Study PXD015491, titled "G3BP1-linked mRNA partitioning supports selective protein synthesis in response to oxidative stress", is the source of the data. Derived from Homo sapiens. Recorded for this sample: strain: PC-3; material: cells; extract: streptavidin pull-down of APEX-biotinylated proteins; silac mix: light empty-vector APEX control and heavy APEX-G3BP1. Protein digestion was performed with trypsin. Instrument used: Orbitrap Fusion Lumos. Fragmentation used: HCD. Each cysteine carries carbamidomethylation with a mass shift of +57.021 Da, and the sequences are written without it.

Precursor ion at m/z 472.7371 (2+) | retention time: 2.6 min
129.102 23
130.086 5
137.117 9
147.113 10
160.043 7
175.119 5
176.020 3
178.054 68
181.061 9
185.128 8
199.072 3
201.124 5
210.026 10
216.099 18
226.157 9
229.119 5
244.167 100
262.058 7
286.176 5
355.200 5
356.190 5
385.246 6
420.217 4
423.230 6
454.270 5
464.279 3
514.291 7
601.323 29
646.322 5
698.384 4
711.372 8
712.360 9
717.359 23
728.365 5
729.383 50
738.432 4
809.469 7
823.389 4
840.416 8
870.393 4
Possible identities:
1) SQQSEVTR(+10), probability 99%
PTMs: a heavy SILAC label on R8 | Chemical formula: C30[13C]6H63N9[15N]4O16 | Mass error: -0.2 ppm | Share of listed intensity explained: 31% | Cleavages seen: 6 of 7 | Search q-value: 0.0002 | Taxon: Homo sapiens | Measured neutral mass: 943.460 Da
Annotated peaks: y1 (185.128); y2 (286.176); y3 (385.246); y4 (514.291); y5 (601.323); y6 (729.383); b2 (216.099); y6-H2O (711.372); y6-NH3 (712.360); y6-H2O++ (356.190); y7-NH3 (840.416); y7-H2O++ (420.217); b2-NH3 (199.072)